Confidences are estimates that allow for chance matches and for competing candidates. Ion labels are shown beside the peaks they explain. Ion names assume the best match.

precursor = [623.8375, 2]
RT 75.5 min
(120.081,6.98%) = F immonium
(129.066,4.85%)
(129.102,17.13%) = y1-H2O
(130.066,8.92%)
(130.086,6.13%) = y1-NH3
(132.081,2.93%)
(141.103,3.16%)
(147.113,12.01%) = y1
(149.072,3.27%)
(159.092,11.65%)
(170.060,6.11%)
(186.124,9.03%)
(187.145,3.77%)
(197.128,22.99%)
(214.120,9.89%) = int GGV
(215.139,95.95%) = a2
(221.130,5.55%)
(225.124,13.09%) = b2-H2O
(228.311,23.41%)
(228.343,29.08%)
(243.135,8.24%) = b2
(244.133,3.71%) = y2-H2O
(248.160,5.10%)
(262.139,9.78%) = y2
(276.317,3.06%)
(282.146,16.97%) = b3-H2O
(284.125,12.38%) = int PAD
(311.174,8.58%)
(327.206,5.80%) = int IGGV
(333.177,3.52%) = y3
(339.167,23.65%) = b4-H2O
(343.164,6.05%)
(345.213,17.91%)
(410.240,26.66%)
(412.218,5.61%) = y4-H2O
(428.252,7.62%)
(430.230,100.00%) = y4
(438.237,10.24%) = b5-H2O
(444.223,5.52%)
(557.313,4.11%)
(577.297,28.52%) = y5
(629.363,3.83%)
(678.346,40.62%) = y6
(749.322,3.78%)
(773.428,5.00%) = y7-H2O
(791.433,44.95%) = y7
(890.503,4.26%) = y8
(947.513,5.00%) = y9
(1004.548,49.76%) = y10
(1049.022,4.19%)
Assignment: EIGGVITFPADK (confidence 99%)
Modifications: none; Chemical formula: C57H91N13O18; Error: -0.0 ppm; Matched intensity: 70%; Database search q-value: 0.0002; Neutral mass: 1245.660 Da; Order not shown by the fragments: E1-I2

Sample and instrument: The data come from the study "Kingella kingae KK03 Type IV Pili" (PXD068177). Organism: Kingella kingae PYKK081. Sample conditions: strain: KK03; genotype: wild type; material: purified type IV pili; medium: chocolate agar. The digestion used trypsin. Instrument for these spectra: Orbitrap Exploris 480.